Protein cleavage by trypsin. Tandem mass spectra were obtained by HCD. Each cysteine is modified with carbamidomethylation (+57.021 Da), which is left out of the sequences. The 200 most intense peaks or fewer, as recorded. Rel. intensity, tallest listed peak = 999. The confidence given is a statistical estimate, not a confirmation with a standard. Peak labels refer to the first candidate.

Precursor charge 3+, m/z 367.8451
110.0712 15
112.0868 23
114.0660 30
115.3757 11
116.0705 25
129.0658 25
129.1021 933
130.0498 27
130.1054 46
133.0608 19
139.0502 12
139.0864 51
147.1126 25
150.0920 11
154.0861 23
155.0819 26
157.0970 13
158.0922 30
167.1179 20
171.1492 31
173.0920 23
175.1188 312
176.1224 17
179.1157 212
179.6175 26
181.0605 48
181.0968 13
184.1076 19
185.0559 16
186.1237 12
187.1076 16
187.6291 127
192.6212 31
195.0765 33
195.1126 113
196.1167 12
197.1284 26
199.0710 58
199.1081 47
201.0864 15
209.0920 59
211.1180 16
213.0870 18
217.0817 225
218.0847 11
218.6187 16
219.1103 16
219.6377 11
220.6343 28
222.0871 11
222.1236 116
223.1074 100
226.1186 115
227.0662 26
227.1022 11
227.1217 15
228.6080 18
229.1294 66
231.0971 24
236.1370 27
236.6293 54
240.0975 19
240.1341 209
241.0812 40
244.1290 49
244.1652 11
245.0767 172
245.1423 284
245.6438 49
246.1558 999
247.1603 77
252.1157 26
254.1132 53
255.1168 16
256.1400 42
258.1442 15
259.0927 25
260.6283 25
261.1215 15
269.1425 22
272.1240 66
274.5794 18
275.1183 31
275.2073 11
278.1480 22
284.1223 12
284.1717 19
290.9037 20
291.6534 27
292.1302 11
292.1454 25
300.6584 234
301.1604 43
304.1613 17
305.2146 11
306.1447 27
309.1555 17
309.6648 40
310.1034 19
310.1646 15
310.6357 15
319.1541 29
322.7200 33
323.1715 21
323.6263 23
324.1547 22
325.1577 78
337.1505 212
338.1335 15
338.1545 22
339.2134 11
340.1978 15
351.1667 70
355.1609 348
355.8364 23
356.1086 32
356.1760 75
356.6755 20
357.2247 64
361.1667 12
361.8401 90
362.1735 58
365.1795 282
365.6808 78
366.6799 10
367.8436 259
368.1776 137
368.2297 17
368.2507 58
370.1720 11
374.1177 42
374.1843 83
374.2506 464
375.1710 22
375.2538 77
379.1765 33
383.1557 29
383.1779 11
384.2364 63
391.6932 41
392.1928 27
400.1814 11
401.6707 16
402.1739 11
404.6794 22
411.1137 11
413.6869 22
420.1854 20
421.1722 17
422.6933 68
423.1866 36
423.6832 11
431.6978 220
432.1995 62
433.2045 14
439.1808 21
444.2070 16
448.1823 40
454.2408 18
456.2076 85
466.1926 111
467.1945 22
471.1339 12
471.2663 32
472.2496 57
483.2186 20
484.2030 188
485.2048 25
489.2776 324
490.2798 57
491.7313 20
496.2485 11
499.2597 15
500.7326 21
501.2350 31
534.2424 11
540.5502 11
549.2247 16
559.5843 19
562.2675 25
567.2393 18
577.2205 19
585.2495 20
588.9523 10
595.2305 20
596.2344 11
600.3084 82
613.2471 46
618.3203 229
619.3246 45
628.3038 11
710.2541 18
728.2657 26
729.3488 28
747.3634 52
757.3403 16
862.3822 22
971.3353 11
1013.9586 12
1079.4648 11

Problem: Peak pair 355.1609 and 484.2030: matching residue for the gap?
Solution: The spacing comes out at 129.0421. That corresponds to glutamate (E), residue mass 129.0426.

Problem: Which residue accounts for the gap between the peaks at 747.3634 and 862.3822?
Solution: The spacing comes out at 115.0188. That corresponds to aspartate (D), residue mass 115.0269.

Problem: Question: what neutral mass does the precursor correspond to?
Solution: 1100.513 Da, i.e. (m/z − 1.00728) × 3.

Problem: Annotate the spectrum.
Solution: 175.1188 y1 | 246.1558 y2 | 374.2506 y3 | 187.6291 y3++ | 489.2776 y4 | 245.1423 y4++ | 618.3203 y5 | 309.6648 y5++ | 747.3634 y6 | 374.1843 y6++ | 862.3822 y7 | 431.6978 y7++ | 240.1341 b2 | 355.1609 b3 | 484.2030 b4 | 613.2471 b5 | 728.2657 b6 | 158.0922 y1-NH3 | 229.1294 y2-NH3 | 357.2247 y3-NH3 | 179.1157 y3-NH3++ | 471.2663 y4-H2O | 472.2496 y4-NH3 | 236.1370 y4-H2O++ | 236.6293 y4-NH3++ | 600.3084 y5-H2O | 300.6584 y5-H2O++ | 729.3488 y6-H2O | 365.1795 y6-H2O++ | 422.6933 y7-H2O++ | 423.1866 y7-NH3++ | 222.1236 b2-H2O | 223.1074 b2-NH3 | 337.1505 b3-H2O | 338.1335 b3-NH3 | 466.1926 b4-H2O | 595.2305 b5-H2O | 456.2076 a4 | 585.2495 a5 | 361.8401 parent-H2O+++ | 367.8436 parent+++ | 217.0817 int DE-CO | 227.0662 int DE-H2O | 231.0971 int EE-CO | 241.0812 int EE-H2O | 244.1290 int KD | 245.0767 int DE | 259.0927 int EE | 356.1086 int DEE-H2O | 374.1177 int DEE | 444.2070 int EDKA | 112.0868 R-NH3 immonium | 176.1224 y1 isotope | 179.6175 y3-NH3++ isotope | 218.0847 int DE-CO isotope | 245.6438 y4++ isotope | 247.1603 y2 isotope | 301.1604 y5-H2O++ isotope | 310.1646 y5++ isotope | 338.1545 b3-H2O isotope | 362.1735 parent-H2O+++ isotope | 365.6808 y6-H2O++ isotope | 368.1776 parent+++ isotope | 375.2538 y3 isotope | 432.1995 y7++ isotope | 467.1945 b4-H2O isotope | 485.2048 b4 isotope | 490.2798 y4 isotope | 596.2344 b5-H2O isotope | 619.3246 y5 isotope

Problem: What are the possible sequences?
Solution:
* [Gln->pyro-Glu]-QKDEEDKAR, probability 99%

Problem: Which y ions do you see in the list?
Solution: y1, y2, y3, y4, y5, y6 and y7.